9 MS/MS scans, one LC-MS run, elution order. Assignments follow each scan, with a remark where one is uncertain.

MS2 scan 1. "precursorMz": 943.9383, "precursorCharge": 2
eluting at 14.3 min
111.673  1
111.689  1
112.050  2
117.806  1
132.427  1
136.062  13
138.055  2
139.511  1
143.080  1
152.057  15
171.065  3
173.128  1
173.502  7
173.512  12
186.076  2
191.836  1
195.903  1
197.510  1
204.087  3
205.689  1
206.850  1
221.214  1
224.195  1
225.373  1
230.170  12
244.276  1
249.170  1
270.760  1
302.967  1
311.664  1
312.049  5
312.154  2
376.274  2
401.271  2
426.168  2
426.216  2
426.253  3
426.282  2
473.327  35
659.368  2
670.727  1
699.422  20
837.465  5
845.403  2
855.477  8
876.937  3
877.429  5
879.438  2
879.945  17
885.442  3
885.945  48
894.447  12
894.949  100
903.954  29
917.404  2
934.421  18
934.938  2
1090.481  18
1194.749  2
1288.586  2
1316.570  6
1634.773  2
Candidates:
1. (tmt)-GRSEC(cam)DSS(ph)PEPK(tmt), probability 0.80
2. (tmt)-GRSEC(cam)DS(ph)SPEPK(tmt), probability 0.10
Assigned peaks (first sequence):
111.673  1 = unassigned
111.689  1 = unassigned
112.050  2 = unassigned
117.806  1 = unassigned
132.427  1 = unassigned
136.062  13 = unassigned
138.055  2 = unassigned
139.511  1 = unassigned
143.080  1 = unassigned
152.057  15 = unassigned
171.065  3 = unassigned
173.128  1 = unassigned
173.502  7 = unassigned
173.512  12 = unassigned
186.076  2 = unassigned
191.836  1 = unassigned
195.903  1 = unassigned
197.510  1 = unassigned
204.087  3 = unassigned
205.689  1 = unassigned
206.850  1 = unassigned
221.214  1 = unassigned
224.195  1 = unassigned
225.373  1 = unassigned
230.170  12 = whole tag
244.276  1 = unassigned
249.170  1 = unassigned
270.760  1 = unassigned
302.967  1 = unassigned
311.664  1 = unassigned
312.049  5 = unassigned
312.154  2 = unassigned
376.274  2 = y1
401.271  2 = unassigned
426.168  2 = unassigned
426.216  2 = unassigned
426.253  3 = unassigned
426.282  2 = unassigned
473.327  35 = y2
659.368  2 = b4
670.727  1 = unassigned
699.422  20 = y4
837.465  5 = unassigned
845.403  2 = unassigned
855.477  8 = y6-H3PO4
876.937  3 = unassigned
877.429  5 = unassigned
879.438  2 = unassigned
879.945  17 = unassigned
885.442  3 = unassigned
885.945  48 = unassigned
894.447  12 = unassigned
894.949  100 = precursor-H3PO4(2+)
903.954  29 = unassigned
917.404  2 = b6-NH3
934.421  18 = b6
934.938  2 = precursor-H2O(2+)
1090.481  18 = b8-H3PO4
1194.749  2 = unassigned
1288.586  2 = unassigned
1316.570  6 = b10-H3PO4
1634.773  2 = unassigned

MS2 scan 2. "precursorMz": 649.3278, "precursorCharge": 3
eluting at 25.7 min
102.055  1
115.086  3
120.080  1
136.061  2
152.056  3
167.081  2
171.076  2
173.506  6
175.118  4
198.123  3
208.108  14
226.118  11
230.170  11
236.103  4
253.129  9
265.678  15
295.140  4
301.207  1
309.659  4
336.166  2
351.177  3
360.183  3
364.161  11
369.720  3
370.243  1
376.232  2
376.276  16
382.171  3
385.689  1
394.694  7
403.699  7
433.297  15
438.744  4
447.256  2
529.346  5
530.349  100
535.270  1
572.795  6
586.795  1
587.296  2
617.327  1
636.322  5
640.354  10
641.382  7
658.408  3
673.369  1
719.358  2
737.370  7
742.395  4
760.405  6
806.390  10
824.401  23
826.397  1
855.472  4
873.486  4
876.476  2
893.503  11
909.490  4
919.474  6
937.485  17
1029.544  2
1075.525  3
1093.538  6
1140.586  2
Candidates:
1. (tmt)-AM(ox)STTSISS(ph)PQPGK(tmt), probability 0.85
2. (tmt)-AM(ox)STTSIS(ph)SPQPGK(tmt), probability 0.15
Modifications: a TMT 6/10/11-plex tag on the N-terminus, oxidation on M2, phosphorylation on S9 and a TMT 6/10/11-plex tag on K14
Error: -0.9 ppm
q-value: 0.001
Assigned peaks (first sequence):
102.055  1 = unassigned
115.086  3 = unassigned
120.080  1 = unassigned
136.061  2 = unassigned
152.056  3 = unassigned
167.081  2 = unassigned
171.076  2 = unassigned
173.506  6 = unassigned
175.118  4 = unassigned
198.123  3 = int(PQ-CO)
208.108  14 = unassigned
226.118  11 = int(PQ)
230.170  11 = whole tag
236.103  4 = unassigned
253.129  9 = unassigned
265.678  15 = y3(2+)
295.140  4 = unassigned
301.207  1 = b1
309.659  4 = unassigned
336.166  2 = unassigned
351.177  3 = unassigned
360.183  3 = unassigned
364.161  11 = unassigned
369.720  3 = y5-NH3(2+)
370.243  1 = unassigned
376.232  2 = unassigned
376.276  16 = y1
382.171  3 = unassigned
385.689  1 = unassigned
394.694  7 = unassigned
403.699  7 = unassigned
433.297  15 = y2
438.744  4 = unassigned
447.256  2 = unassigned
529.346  5 = unassigned
530.349  100 = y3
535.270  1 = b3
572.795  6 = unassigned
586.795  1 = unassigned
587.296  2 = unassigned
617.327  1 = unassigned
636.322  5 = b4
640.354  10 = unassigned
641.382  7 = y4-NH3
658.408  3 = y4
673.369  1 = b5-CH4SO
719.358  2 = b5-H2O
737.370  7 = b5
742.395  4 = unassigned
760.405  6 = b6-CH4SO
806.390  10 = b6-H2O
824.401  23 = b6
826.397  1 = unassigned
855.472  4 = unassigned
873.486  4 = b7-CH4SO
876.476  2 = unassigned
893.503  11 = unassigned
909.490  4 = a7
919.474  6 = b7-H2O
937.485  17 = b7
1029.544  2 = unassigned
1075.525  3 = unassigned
1093.538  6 = b9-H3PO4
1140.586  2 = unassigned

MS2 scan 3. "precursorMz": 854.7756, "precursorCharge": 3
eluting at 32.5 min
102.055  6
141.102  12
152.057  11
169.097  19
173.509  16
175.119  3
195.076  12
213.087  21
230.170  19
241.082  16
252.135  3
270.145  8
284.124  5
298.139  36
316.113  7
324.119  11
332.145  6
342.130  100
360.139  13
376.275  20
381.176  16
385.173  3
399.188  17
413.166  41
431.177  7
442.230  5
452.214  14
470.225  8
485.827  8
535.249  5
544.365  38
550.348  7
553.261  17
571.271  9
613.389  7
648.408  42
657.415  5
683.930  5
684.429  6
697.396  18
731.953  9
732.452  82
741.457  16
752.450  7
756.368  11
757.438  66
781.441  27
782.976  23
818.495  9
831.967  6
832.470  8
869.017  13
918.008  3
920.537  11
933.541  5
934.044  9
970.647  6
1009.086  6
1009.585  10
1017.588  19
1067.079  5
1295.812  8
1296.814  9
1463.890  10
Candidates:
1. (ac)-SETAPAETATPAPVEK(tmt)S(ph)PAK(tmt), probability 0.99
Modifications: acetylation on the N-terminus, a TMT 6/10/11-plex tag on K16, phosphorylation on S17 and a TMT 6/10/11-plex tag on K20
Error: +0.7 ppm
Assigned peaks:
102.055  6 = a1
141.102  12 = int(AP-CO)
152.057  11 = unassigned
169.097  19 = int(AP)
173.509  16 = unassigned
175.119  3 = unassigned
195.076  12 = unassigned
213.087  21 = unassigned
230.170  19 = whole tag
241.082  16 = b2-H2O
252.135  3 = int(TAP-H2O)
270.145  8 = int(TAP)
284.124  5 = unassigned
298.139  36 = int(PAE)
316.113  7 = unassigned
324.119  11 = unassigned
332.145  6 = a3
342.130  100 = b3-H2O
360.139  13 = b3
376.275  20 = y1
381.176  16 = unassigned
385.173  3 = unassigned
399.188  17 = int(ETAP)
413.166  41 = b4-H2O
431.177  7 = b4
442.230  5 = unassigned
452.214  14 = unassigned
470.225  8 = int(PAETA)
485.827  8 = y5-H3PO4(2+)
535.249  5 = unassigned
544.365  38 = y3
550.348  7 = y6-H3PO4(2+)
553.261  17 = unassigned
571.271  9 = int(PAETAT)
613.389  7 = y4-H3PO4
648.408  42 = y8-H3PO4(2+)
657.415  5 = unassigned
683.930  5 = y9-H3PO4(2+)
684.429  6 = y9-H3PO4(2+) isotope
697.396  18 = y8(2+)
731.953  9 = unassigned
732.452  82 = y10-H3PO4(2+)
741.457  16 = unassigned
752.450  7 = unassigned
756.368  11 = unassigned
757.438  66 = unassigned
781.441  27 = y10(2+)
782.976  23 = y11-H3PO4(2+)
818.495  9 = y12-H3PO4(2+)
831.967  6 = y11(2+)
832.470  8 = y11(2+) isotope
869.017  13 = y13-H3PO4(2+)
918.008  3 = y13(2+)
920.537  11 = unassigned
933.541  5 = y14-H3PO4(2+)
934.044  9 = y14-H3PO4(2+) isotope
970.647  6 = y5-H3PO4
1009.086  6 = unassigned
1009.585  10 = unassigned
1017.588  19 = y16-H3PO4(2+)
1067.079  5 = unassigned
1295.812  8 = y8-H3PO4
1296.814  9 = y8-H3PO4 isotope
1463.890  10 = y10-H3PO4

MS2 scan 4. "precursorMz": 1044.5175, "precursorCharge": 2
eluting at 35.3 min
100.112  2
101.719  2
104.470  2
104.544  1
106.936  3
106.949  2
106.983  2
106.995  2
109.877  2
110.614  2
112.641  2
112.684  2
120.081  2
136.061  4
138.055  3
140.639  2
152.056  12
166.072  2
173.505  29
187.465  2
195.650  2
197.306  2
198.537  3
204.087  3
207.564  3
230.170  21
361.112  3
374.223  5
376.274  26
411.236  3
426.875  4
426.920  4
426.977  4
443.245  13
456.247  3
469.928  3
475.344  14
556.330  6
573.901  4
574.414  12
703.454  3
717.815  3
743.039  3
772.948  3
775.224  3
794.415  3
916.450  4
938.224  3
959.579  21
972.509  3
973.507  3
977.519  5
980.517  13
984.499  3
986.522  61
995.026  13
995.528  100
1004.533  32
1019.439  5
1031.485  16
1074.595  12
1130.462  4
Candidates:
1. (tmt)-GSS(ph)LSGTDDGAQEVVK(tmt), probability 0.80
2. (tmt)-GSSLS(ph)GTDDGAQEVVK(tmt), probability 0.15
Assigned peaks (first sequence):
100.112  2 = unassigned
101.719  2 = unassigned
104.470  2 = unassigned
104.544  1 = unassigned
106.936  3 = unassigned
106.949  2 = unassigned
106.983  2 = unassigned
106.995  2 = unassigned
109.877  2 = unassigned
110.614  2 = unassigned
112.641  2 = unassigned
112.684  2 = unassigned
120.081  2 = unassigned
136.061  4 = unassigned
138.055  3 = unassigned
140.639  2 = unassigned
152.056  12 = unassigned
166.072  2 = unassigned
173.505  29 = unassigned
187.465  2 = unassigned
195.650  2 = unassigned
197.306  2 = unassigned
198.537  3 = unassigned
204.087  3 = unassigned
207.564  3 = unassigned
230.170  21 = whole tag
361.112  3 = unassigned
374.223  5 = b2
376.274  26 = y1
411.236  3 = unassigned
426.875  4 = unassigned
426.920  4 = unassigned
426.977  4 = unassigned
443.245  13 = b3-H3PO4
456.247  3 = int(QEVV)
469.928  3 = unassigned
475.344  14 = y2
556.330  6 = b4-H3PO4
573.901  4 = unassigned
574.414  12 = y3
703.454  3 = y4
717.815  3 = unassigned
743.039  3 = unassigned
772.948  3 = unassigned
775.224  3 = unassigned
794.415  3 = unassigned
916.450  4 = b8-H3PO4
938.224  3 = unassigned
959.579  21 = y7
972.509  3 = unassigned
973.507  3 = unassigned
977.519  5 = unassigned
980.517  13 = unassigned
984.499  3 = unassigned
986.522  61 = unassigned
995.026  13 = unassigned
995.528  100 = precursor-H3PO4(2+)
1004.533  32 = unassigned
1019.439  5 = unassigned
1031.485  16 = b9-H3PO4
1074.595  12 = y8
1130.462  4 = unassigned

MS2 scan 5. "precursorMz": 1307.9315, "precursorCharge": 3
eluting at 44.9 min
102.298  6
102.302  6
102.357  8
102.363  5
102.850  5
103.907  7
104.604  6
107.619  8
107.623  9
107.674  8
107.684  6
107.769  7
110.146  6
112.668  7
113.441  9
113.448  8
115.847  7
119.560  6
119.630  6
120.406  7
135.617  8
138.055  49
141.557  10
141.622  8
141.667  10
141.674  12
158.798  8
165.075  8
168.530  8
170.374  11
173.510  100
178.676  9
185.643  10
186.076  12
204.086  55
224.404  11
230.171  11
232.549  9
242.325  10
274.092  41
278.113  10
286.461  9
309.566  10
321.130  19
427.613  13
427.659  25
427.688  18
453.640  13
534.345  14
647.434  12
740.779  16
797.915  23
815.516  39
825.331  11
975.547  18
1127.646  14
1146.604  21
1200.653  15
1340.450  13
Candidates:
1. (ac)-AEPSAATQSHSISSSSFGAEPSAPGGGGS(ph)PGAC(cam)PALGTK(tmt), probability 0.50
Assigned peaks:
102.298  6 = unassigned
102.302  6 = unassigned
102.357  8 = unassigned
102.363  5 = unassigned
102.850  5 = unassigned
103.907  7 = unassigned
104.604  6 = unassigned
107.619  8 = unassigned
107.623  9 = unassigned
107.674  8 = unassigned
107.684  6 = unassigned
107.769  7 = unassigned
110.146  6 = unassigned
112.668  7 = unassigned
113.441  9 = unassigned
113.448  8 = unassigned
115.847  7 = unassigned
119.560  6 = unassigned
119.630  6 = unassigned
120.406  7 = unassigned
135.617  8 = unassigned
138.055  49 = unassigned
141.557  10 = unassigned
141.622  8 = unassigned
141.667  10 = unassigned
141.674  12 = unassigned
158.798  8 = unassigned
165.075  8 = unassigned
168.530  8 = unassigned
170.374  11 = unassigned
173.510  100 = unassigned
178.676  9 = unassigned
185.643  10 = unassigned
186.076  12 = unassigned
204.086  55 = unassigned
224.404  11 = unassigned
230.171  11 = whole tag
232.549  9 = unassigned
242.325  10 = unassigned
274.092  41 = unassigned
278.113  10 = unassigned
286.461  9 = unassigned
309.566  10 = unassigned
321.130  19 = unassigned
427.613  13 = unassigned
427.659  25 = unassigned
427.688  18 = unassigned
453.640  13 = unassigned
534.345  14 = y3
647.434  12 = y4
740.779  16 = unassigned
797.915  23 = y16-H3PO4(2+)
815.516  39 = y6
825.331  11 = unassigned
975.547  18 = y7
1127.646  14 = unassigned
1146.604  21 = unassigned
1200.653  15 = y10
1340.450  13 = unassigned

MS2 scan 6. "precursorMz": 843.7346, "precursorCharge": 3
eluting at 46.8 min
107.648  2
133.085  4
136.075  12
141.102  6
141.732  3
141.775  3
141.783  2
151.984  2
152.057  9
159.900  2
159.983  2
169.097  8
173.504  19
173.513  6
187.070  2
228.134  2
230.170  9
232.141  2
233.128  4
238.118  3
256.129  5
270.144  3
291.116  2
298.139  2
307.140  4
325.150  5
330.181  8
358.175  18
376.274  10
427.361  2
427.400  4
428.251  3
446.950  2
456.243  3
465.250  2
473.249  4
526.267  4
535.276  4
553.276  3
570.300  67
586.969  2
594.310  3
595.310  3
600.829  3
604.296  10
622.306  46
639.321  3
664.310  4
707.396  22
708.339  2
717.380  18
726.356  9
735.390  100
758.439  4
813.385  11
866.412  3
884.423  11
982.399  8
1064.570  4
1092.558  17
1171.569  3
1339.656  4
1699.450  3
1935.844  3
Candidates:
1. (tmt)-SMSSIPPYPASSLASSS(ph)PPGSGR, probability 0.90
2. (tmt)-SMSSIPPYPASSLASS(ph)SPPGSGR, probability 0.10
Modifications: a TMT 6/10/11-plex tag on the N-terminus and phosphorylation on S17
Error: -0.1 ppm
Assigned peaks (first sequence):
107.648  2 = unassigned
133.085  4 = unassigned
136.075  12 = Y immonium
141.102  6 = int(PA-CO)
141.732  3 = unassigned
141.775  3 = unassigned
141.783  2 = unassigned
151.984  2 = unassigned
152.057  9 = unassigned
159.900  2 = unassigned
159.983  2 = unassigned
169.097  8 = int(PA)
173.504  19 = unassigned
173.513  6 = unassigned
187.070  2 = unassigned
228.134  2 = unassigned
230.170  9 = whole tag
232.141  2 = y2
233.128  4 = unassigned
238.118  3 = int(PAS-H2O)
256.129  5 = int(PAS)
270.144  3 = unassigned
291.116  2 = unassigned
298.139  2 = unassigned
307.140  4 = unassigned
325.150  5 = unassigned
330.181  8 = unassigned
358.175  18 = int(PPY)
376.274  10 = unassigned
427.361  2 = unassigned
427.400  4 = unassigned
428.251  3 = unassigned
446.950  2 = unassigned
456.243  3 = int(PASSL)
465.250  2 = unassigned
473.249  4 = y5
526.267  4 = int(PPYPA)
535.276  4 = b3
553.276  3 = y6-NH3
570.300  67 = y6
586.969  2 = unassigned
594.310  3 = a4
595.310  3 = unassigned
600.829  3 = unassigned
604.296  10 = b4-H2O
622.306  46 = b4
639.321  3 = y7-H3PO4
664.310  4 = unassigned
707.396  22 = a5
708.339  2 = unassigned
717.380  18 = b5-H2O
726.356  9 = y8-H3PO4
735.390  100 = b5
758.439  4 = unassigned
813.385  11 = y9-H3PO4
866.412  3 = unassigned
884.423  11 = y10-H3PO4
982.399  8 = y10
1064.570  4 = a8
1092.558  17 = b8
1171.569  3 = y13-H3PO4
1339.656  4 = y15-H3PO4
1699.450  3 = unassigned
1935.844  3 = unassigned

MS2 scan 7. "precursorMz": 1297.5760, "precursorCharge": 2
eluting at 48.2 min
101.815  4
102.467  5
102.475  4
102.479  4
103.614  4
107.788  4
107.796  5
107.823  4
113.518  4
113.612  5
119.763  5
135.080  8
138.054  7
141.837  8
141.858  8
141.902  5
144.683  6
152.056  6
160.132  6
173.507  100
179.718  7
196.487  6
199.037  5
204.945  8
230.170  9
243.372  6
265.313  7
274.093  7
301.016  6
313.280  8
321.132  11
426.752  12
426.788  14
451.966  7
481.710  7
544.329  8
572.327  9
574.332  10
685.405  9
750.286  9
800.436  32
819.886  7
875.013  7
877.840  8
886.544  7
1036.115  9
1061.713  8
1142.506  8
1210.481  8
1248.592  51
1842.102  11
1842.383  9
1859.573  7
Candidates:
1. (tmt)-DNLLDTY(ph)SADQGDSSEGGTLAR, probability 0.25
2. (tmt)-DNLLDTYS(ph)ADQGDSSEGGTLAR, probability 0.15
3. (tmt)-DNLLDT(ph)YSADQGDSSEGGTLAR, probability 0.10
4. (tmt)-DNLLDTYSADQGDS(ph)SEGGTLAR, probability 0.05
Assigned peaks (first sequence):
101.815  4 = unassigned
102.467  5 = unassigned
102.475  4 = unassigned
102.479  4 = unassigned
103.614  4 = unassigned
107.788  4 = unassigned
107.796  5 = unassigned
107.823  4 = unassigned
113.518  4 = unassigned
113.612  5 = unassigned
119.763  5 = unassigned
135.080  8 = unassigned
138.054  7 = unassigned
141.837  8 = unassigned
141.858  8 = unassigned
141.902  5 = unassigned
144.683  6 = unassigned
152.056  6 = unassigned
160.132  6 = unassigned
173.507  100 = unassigned
179.718  7 = unassigned
196.487  6 = unassigned
199.037  5 = unassigned
204.945  8 = unassigned
230.170  9 = whole tag
243.372  6 = unassigned
265.313  7 = unassigned
274.093  7 = unassigned
301.016  6 = unassigned
313.280  8 = unassigned
321.132  11 = unassigned
426.752  12 = unassigned
426.788  14 = unassigned
451.966  7 = unassigned
481.710  7 = unassigned
544.329  8 = a3
572.327  9 = b3
574.332  10 = y6
685.405  9 = b4
750.286  9 = unassigned
800.436  32 = b5
819.886  7 = unassigned
875.013  7 = unassigned
877.840  8 = unassigned
886.544  7 = unassigned
1036.115  9 = unassigned
1061.713  8 = unassigned
1142.506  8 = unassigned
1210.481  8 = unassigned
1248.592  51 = precursor-H3PO4(2+)
1842.102  11 = unassigned
1842.383  9 = unassigned
1859.573  7 = unassigned

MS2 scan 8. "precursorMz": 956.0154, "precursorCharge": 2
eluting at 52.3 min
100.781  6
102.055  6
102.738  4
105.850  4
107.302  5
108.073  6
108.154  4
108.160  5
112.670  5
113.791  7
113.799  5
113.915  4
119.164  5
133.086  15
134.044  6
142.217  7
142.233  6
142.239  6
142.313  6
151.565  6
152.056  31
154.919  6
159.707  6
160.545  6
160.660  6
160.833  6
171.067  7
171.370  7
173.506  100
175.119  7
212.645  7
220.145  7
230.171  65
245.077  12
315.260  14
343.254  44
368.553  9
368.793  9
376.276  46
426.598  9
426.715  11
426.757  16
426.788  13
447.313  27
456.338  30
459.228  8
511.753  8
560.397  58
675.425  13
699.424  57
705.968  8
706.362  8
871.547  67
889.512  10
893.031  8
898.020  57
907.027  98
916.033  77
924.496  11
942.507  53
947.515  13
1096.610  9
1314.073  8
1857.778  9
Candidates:
1. (tmt)-LLQDSSS(ph)PVDLAK(tmt), probability 0.55
2. (tmt)-LLQDS(ph)SSPVDLAK(tmt), probability 0.20
3. (tmt)-LLQDSS(ph)SPVDLAK(tmt), probability 0.20
Assigned peaks (first sequence):
100.781  6 = unassigned
102.055  6 = unassigned
102.738  4 = unassigned
105.850  4 = unassigned
107.302  5 = unassigned
108.073  6 = unassigned
108.154  4 = unassigned
108.160  5 = unassigned
112.670  5 = unassigned
113.791  7 = unassigned
113.799  5 = unassigned
113.915  4 = unassigned
119.164  5 = unassigned
133.086  15 = unassigned
134.044  6 = unassigned
142.217  7 = unassigned
142.233  6 = unassigned
142.239  6 = unassigned
142.313  6 = unassigned
151.565  6 = unassigned
152.056  31 = unassigned
154.919  6 = unassigned
159.707  6 = unassigned
160.545  6 = unassigned
160.660  6 = unassigned
160.833  6 = unassigned
171.067  7 = unassigned
171.370  7 = unassigned
173.506  100 = unassigned
175.119  7 = unassigned
212.645  7 = unassigned
220.145  7 = unassigned
230.171  65 = whole tag
245.077  12 = unassigned
315.260  14 = a1
343.254  44 = b1
368.553  9 = unassigned
368.793  9 = unassigned
376.276  46 = y1
426.598  9 = unassigned
426.715  11 = unassigned
426.757  16 = unassigned
426.788  13 = unassigned
447.313  27 = y2
456.338  30 = b2
459.228  8 = unassigned
511.753  8 = unassigned
560.397  58 = y3
675.425  13 = y4
699.424  57 = b4
705.968  8 = unassigned
706.362  8 = unassigned
871.547  67 = y6
889.512  10 = unassigned
893.031  8 = unassigned
898.020  57 = unassigned
907.027  98 = precursor-H3PO4(2+)
916.033  77 = unassigned
924.496  11 = unassigned
942.507  53 = b7-H3PO4
947.515  13 = unassigned
1096.610  9 = unassigned
1314.073  8 = unassigned
1857.778  9 = unassigned

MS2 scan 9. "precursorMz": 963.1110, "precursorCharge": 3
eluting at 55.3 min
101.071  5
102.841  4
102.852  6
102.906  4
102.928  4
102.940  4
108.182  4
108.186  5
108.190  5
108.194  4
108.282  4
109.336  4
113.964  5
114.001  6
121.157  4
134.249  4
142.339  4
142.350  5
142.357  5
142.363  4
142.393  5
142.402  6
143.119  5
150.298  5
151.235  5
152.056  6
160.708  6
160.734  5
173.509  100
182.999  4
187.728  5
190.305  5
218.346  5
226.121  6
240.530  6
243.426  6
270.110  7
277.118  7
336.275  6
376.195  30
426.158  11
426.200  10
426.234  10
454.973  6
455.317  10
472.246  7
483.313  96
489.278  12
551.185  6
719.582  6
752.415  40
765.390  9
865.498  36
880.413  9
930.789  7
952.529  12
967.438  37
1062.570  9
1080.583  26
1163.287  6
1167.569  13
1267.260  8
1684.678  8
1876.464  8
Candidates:
1. (tmt)-GPVPGDLSQTS(ph)EDQSLSDFEISNR, probability 0.70
2. (tmt)-GPVPGDLSQT(ph)SEDQSLSDFEISNR, probability 0.20
Assigned peaks (first sequence):
101.071  5 = Q immonium
102.841  4 = unassigned
102.852  6 = unassigned
102.906  4 = unassigned
102.928  4 = unassigned
102.940  4 = unassigned
108.182  4 = unassigned
108.186  5 = unassigned
108.190  5 = unassigned
108.194  4 = unassigned
108.282  4 = unassigned
109.336  4 = unassigned
113.964  5 = unassigned
114.001  6 = unassigned
121.157  4 = unassigned
134.249  4 = unassigned
142.339  4 = unassigned
142.350  5 = unassigned
142.357  5 = unassigned
142.363  4 = unassigned
142.393  5 = unassigned
142.402  6 = unassigned
143.119  5 = unassigned
150.298  5 = unassigned
151.235  5 = unassigned
152.056  6 = unassigned
160.708  6 = unassigned
160.734  5 = unassigned
173.509  100 = unassigned
182.999  4 = unassigned
187.728  5 = unassigned
190.305  5 = unassigned
218.346  5 = unassigned
226.121  6 = unassigned
240.530  6 = unassigned
243.426  6 = unassigned
270.110  7 = int(PGD)
277.118  7 = int(FE)
336.275  6 = unassigned
376.195  30 = y3
426.158  11 = unassigned
426.200  10 = unassigned
426.234  10 = unassigned
454.973  6 = unassigned
455.317  10 = a3
472.246  7 = unassigned
483.313  96 = b3
489.278  12 = y4
551.185  6 = unassigned
719.582  6 = unassigned
752.415  40 = b6
765.390  9 = y6
865.498  36 = b7
880.413  9 = y7
930.789  7 = unassigned
952.529  12 = b8
967.438  37 = unassigned
1062.570  9 = b9-H2O
1080.583  26 = b9
1163.287  6 = unassigned
1167.569  13 = y10
1267.260  8 = unassigned
1684.678  8 = unassigned
1876.464  8 = unassigned

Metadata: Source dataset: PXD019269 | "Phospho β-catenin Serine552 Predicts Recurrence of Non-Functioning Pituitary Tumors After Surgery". The biological source of the sample is Homo sapiens. Sample details: material: pituitary tumour tissue; clinical group: non-functioning pituitary tumour; extract: TiO2 phosphopeptide enrichment; tmt channels: non-invasive/non-recurrent (126), invasive (127, 129), recurrent (130); fraction: bRPLC fraction 6. Enzyme: trypsin. MS/MS on LTQ Orbitrap, fragmentation by HCD.